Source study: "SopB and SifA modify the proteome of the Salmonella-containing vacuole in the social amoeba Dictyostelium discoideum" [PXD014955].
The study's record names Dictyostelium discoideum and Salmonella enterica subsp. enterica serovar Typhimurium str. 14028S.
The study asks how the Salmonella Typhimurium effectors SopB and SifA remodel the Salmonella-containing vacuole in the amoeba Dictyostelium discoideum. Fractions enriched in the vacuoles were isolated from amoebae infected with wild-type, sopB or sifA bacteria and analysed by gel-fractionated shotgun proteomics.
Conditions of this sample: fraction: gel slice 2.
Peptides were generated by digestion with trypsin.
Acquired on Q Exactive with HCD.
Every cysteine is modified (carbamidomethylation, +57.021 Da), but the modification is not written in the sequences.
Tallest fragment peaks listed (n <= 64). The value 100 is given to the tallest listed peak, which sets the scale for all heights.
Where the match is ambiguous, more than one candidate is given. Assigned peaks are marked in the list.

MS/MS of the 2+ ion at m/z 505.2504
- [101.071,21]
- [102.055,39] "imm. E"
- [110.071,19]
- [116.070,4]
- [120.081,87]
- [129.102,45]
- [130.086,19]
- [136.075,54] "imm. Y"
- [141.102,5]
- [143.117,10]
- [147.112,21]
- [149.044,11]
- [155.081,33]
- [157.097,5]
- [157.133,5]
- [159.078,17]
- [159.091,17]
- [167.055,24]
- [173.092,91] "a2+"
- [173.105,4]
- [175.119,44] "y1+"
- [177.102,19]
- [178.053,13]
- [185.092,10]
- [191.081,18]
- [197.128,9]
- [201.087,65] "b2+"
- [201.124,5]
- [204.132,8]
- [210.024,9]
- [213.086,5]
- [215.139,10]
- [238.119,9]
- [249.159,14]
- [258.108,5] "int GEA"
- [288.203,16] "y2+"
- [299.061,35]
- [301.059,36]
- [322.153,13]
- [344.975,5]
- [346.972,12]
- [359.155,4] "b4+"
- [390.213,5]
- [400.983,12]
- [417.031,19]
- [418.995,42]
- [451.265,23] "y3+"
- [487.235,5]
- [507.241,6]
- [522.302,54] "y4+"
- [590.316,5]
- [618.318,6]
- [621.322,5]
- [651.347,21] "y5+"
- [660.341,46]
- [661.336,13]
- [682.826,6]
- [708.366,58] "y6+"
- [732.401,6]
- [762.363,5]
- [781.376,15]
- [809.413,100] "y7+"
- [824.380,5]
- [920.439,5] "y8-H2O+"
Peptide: AETGEAYIR (almost certain, 99%)
Modifications: none; Elemental formula: C43H68N12O16; Precursor error: -1.4 ppm; Share of listed intensity explained: 43%; Bond coverage: 7 of 8; Source protein: RING finger protein 17 (snd1, Q54WH0); Stretches of unproven order: A1-E2